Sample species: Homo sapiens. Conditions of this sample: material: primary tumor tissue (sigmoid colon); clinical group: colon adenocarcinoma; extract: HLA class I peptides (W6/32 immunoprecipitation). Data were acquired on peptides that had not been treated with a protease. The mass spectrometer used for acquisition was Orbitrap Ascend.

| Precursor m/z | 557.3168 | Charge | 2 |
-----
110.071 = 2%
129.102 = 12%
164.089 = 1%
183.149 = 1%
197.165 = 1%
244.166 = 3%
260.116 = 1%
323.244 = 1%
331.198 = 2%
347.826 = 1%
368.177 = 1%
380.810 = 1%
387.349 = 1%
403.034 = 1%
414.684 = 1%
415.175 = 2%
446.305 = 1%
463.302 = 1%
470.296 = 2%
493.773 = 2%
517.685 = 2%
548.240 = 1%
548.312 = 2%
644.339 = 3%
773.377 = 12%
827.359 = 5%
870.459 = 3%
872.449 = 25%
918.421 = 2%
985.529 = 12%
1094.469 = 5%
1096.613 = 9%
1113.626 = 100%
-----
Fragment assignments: 244.166 [y2+ +PK], 331.198 [y3+ +S], 644.339 [y6+ +QAN], 773.377 [y7+ +E], 872.449 [y8+ +V], 985.529 [y9+ +L], 470.296 [b4+], 870.459 [b8+], 129.102 [y1-H2O+], 323.244 [b3-H2O+], 548.312 [prec-H2O++], 1113.626 [prec+]
Rank 1: KLVEQANSPK
Posterior probability: 99%
PTMs: none
Error: +0.1 ppm
Matched intensity: 79%
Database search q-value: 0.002
Source protein: Pre-mRNA-splicing factor SLU7 (SLU7, O95391)